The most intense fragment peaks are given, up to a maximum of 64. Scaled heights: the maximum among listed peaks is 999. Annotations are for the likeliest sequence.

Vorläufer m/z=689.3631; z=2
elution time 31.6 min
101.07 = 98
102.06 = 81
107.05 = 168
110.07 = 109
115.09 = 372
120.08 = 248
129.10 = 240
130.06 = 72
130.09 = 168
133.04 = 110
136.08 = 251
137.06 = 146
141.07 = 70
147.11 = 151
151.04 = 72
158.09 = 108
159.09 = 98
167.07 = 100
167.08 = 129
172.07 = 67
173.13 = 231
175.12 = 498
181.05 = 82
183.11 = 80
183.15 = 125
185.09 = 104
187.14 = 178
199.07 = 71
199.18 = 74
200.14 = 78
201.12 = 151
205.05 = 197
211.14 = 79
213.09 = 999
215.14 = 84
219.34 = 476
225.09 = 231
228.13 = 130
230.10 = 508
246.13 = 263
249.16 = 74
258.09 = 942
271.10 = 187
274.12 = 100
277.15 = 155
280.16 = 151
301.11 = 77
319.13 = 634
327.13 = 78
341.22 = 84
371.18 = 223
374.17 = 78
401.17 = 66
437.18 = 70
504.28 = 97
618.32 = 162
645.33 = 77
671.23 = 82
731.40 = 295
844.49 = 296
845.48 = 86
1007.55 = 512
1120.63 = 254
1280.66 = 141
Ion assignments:
| m/z | ion |
|---|---|
| 175.12 | y1 +R |
| 504.28 | y4 +LSE |
| 618.32 | y5 +N |
| 731.40 | y6 +I |
| 844.49 | y7 +L |
| 1007.55 | y8 +Y |
| 1120.63 | y9 +I |
| 1280.66 | y10 +C(cam) |
| 258.09 | b2 +PC(cam) |
| 371.18 | b3 +I |
| 158.09 | y1-NH3 |
| 374.17 | y3-NH3 |
| 230.10 | a2 |
| 341.22 | internal LIN |
| 437.18 | internal C(cam)IY |
| 102.06 | immonium E |
| 133.04 | immonium C(cam) |
| 136.08 | immonium Y |
Peptide matches:
- PC(cam)IYLINLSER 99%
Formula: C61H100N16O18S; Monoisotopic mass: 1376.7122 Da; Intensity explained: 38%; Backbone bonds with an ion: 8 of 10; Taxon: Saccharomyces cerevisiae; Neutral mass: 1376.712 Da; Stretches of unproven order: L8-E10

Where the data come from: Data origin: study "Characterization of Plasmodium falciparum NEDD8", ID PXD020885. The biological material was derived from Saccharomyces cerevisiae. Sample conditions: strain: BY4741; material: anti-HA immunoprecipitate of cell lysate; genotype: rub1 deletion expressing HA-tagged P. falciparum NEDD8; treatment: anti-HA immunoprecipitation; medium: YPD; extract: in-gel tryptic digest. Enzymatic digestion was performed using trypsin. MS/MS on Q Exactive HF, fragmentation by HCD.